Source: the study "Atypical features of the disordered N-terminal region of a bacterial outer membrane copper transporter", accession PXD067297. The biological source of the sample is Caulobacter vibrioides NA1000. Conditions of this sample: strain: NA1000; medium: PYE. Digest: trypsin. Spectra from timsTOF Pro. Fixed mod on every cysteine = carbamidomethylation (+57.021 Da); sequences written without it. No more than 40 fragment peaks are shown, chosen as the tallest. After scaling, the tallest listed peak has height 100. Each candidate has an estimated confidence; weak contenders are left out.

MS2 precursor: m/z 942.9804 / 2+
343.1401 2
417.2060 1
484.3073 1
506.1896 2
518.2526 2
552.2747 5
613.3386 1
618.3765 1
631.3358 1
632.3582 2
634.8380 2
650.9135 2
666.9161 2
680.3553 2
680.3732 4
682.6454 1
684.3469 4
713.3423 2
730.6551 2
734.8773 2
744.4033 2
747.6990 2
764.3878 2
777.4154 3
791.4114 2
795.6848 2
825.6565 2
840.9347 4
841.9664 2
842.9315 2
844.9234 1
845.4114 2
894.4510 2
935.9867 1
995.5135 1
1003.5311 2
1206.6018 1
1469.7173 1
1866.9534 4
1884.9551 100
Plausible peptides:
1) VPYGTLLCVSDKPLHGE | 0.99
Mods: only the fixed ones
Calculated monoisotopic mass: 1883.9451 Da
Precursor error: +0.6 ppm
Intensity explained: 16%
Bond coverage: 8 of 16
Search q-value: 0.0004
Source protein: AMP nucleosidase (amn, A0A0H3C461)
Location: 418-434
Precursor neutral mass: 1883.946 Da
Specificity: one end was not made by the enzyme
Peaks accounted for: {"y5": 552.27, "b15²⁺": 840.93, "y6": 680.37, "y12²⁺": 684.35, "b9": 1003.53, "y13²⁺": 734.88, "b5": 518.25, "b6": 631.34, "b4": 417.21, "b6-H2O": 613.34, "y15²⁺": 844.92}